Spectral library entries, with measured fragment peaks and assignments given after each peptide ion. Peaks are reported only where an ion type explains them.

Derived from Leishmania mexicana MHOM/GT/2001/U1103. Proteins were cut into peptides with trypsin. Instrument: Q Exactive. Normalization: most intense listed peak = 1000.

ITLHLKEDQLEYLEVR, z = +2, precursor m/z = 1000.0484
```text
(175.119,174) [y1+]
(197.129,41) [b2-H2O+]
(215.140,19) [b2+]
(223.155,255) [internal LH-CO]
(251.150,384) [internal LH]
(274.187,301) [y2+]
(310.210,18) [b3-H2O+]
(352.200,114) [internal TLH]
(364.236,80) [internal LHL]
(403.231,21) [y3+]
(437.289,387) [a4+]
(465.283,568) [b4+]
(516.318,18) [y4+]
(550.375,120) [a5+]
(578.367,215) [b5+]
(679.377,203) [y5+]
(808.428,82) [y6+]
(836.437,244) [y13++]
(892.982,73) [y14++]
(921.510,66) [y7+]
(950.529,37) [b8+]
(991.547,19) [p-NH3++]
(1032.539,44) [y8-NH3+]
(1049.563,396) [y8+]
(1164.583,358) [y9+]
(1293.633,610) [y10+]
(1421.730,1000) [y11+]
(1534.812,669) [y12+]
(1671.855,121) [y13+]
```
Certainty: 99%

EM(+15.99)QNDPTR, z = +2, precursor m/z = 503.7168
```text
(70.066,105) [immonium P]
(84.045,179) [immonium E-H2O]
(101.072,148) [immonium Q]
(102.056,88) [a1+]
(112.088,22) [immonium R-NH3]
(158.093,25) [y1-NH3+]
(175.119,337) [y1+]
(213.087,98) [b2-CH4SO+]
(259.075,224) [b2-H2O+]
(276.101,28) [internal M(+15.99)Q]
(276.168,50) [y2+]
(373.220,1000) [y3+]
(488.247,134) [y4+]
(602.292,191) [y5+]
(713.321,136) [y6-NH3+]
(730.350,165) [y6+]
```
Certainty: 99%

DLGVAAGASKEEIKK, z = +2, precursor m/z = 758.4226
```text
(129.102,726) [y1-H2O+]
(130.087,107) [y1-NH3+]
(147.113,158) [y1+]
(157.097,53) [internal GV]
(201.123,465) [a2+]
(216.134,15) [internal SK]
(228.135,77) [internal GVA]
(229.118,431) [b2+]
(275.208,122) [y2+]
(286.140,1000) [b3+]
(357.213,139) [a4+]
(385.209,167) [b4+]
(388.291,37) [y3+]
(456.246,94) [b5+]
(530.806,35) [y10++]
(566.323,113) [y11++]
(644.365,77) [y13++]
(646.383,54) [y5+]
(861.514,89) [y7+]
(932.540,31) [y8+]
(989.561,325) [y9+]
(1060.598,282) [y10+]
(1131.636,458) [y11+]
(1287.722,59) [y13+]
```
Certainty: 99%